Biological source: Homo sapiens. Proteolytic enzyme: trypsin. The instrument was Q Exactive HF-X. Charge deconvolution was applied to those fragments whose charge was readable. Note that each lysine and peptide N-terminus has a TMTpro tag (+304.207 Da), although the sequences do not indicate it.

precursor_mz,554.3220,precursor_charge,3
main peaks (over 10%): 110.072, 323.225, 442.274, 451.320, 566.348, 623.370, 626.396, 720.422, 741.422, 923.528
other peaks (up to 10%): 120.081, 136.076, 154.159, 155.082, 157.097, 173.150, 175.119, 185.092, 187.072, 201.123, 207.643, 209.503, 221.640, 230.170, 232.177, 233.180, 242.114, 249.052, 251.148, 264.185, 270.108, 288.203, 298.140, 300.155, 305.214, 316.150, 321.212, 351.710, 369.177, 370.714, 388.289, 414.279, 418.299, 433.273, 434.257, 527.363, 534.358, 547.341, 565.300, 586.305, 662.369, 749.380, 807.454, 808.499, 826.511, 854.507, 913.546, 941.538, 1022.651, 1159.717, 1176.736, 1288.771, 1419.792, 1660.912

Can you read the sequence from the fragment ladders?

For the precursor at m/z 554.3220 in charge state 3+, the neutral mass is 1659.944 Da.

y ladder (C-terminus first), start = water + proton (19.018):
y1 451.320: +432.302 = K(+304.21)
y2 566.348: +115.028 = D
y3 623.370: +57.022 = G
y4 720.422: +97.052 = P
y5 807.454: +87.032 = S
Remaining mass between the last y ion and MH+: 853.50 = a gap (residues unknown)

Reading from the N-terminal end, the b series starts at a proton (1.007):
b1 442.274: +441.267 = H with the terminal +304.21
b3 626.396: +184.122 = a gap (could be A + L/I, in either order)
b4 741.422: +115.026 = D
b5 854.507: +113.085 = L/I
b6 941.538: +87.031 = S

Reading, N- to C-terminus: H[184.122]DLSPGDK (unresolved stretches are given as masses). L is written for L/I.

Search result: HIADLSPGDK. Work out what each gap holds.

IA weighs 184.121, for the gap of 184.122.
Calculated mass 1659.944 Da; observed 1659.944 Da.

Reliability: 0.99
Peak annotations:
451.32  y1
566.35  y2
623.37  y3
720.42  y4
807.45  y5
442.27  b1
221.64  b1++
626.40  b3
741.42  b4
854.51  b5
941.54  b6
351.71  y4-H2O++
923.53  b6-H2O
414.28  a1
527.36  a2
826.51  a5
913.55  a6
155.08  internal PG
157.10  internal SP-CO
185.09  internal SP
187.07  internal AD
201.12  internal LS
242.11  internal SPG
270.11  internal PGD
298.14  internal DLS-H2O
300.16  internal IAD
316.15  internal DLS
110.07  imm(H)
305.21  tag ion